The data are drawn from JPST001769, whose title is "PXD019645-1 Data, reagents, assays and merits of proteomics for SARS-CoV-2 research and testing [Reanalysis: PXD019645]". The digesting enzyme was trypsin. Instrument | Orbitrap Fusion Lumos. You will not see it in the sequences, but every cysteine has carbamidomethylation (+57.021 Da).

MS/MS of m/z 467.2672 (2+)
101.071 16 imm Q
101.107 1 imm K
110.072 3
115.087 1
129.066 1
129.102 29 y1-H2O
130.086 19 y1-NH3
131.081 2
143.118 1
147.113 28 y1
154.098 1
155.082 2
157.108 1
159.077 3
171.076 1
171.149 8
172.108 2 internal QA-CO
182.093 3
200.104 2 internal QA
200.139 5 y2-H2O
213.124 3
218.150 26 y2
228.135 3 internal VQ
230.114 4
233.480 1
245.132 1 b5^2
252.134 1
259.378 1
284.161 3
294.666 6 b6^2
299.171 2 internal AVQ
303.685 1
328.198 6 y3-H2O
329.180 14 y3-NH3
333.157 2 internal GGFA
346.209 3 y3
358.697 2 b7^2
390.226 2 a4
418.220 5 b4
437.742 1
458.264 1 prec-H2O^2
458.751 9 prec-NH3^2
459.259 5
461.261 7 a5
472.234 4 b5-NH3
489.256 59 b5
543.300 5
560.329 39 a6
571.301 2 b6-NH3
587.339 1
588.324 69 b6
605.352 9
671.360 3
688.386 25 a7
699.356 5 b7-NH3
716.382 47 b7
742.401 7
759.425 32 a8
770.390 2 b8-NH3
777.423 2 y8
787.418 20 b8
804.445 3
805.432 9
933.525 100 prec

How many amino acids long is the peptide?
Residues: 9.

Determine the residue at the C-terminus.
Lysine, i.e. K.

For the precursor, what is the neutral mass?
932.520 Da, i.e. (m/z − 1.00728) × 2.

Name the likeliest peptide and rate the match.
RGGFAVQAK
Posterior probability: 99%

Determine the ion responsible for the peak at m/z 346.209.
The ion y3 accounts for m/z 346.209: the last 3 residues (QAK), charge 1+.

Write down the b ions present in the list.
b4, b5, b6, b7 and b8.

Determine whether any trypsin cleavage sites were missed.
The number of missed sites is 1: after R1.

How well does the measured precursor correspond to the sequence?
Calc. m/z 467.2669, error +0.7 ppm.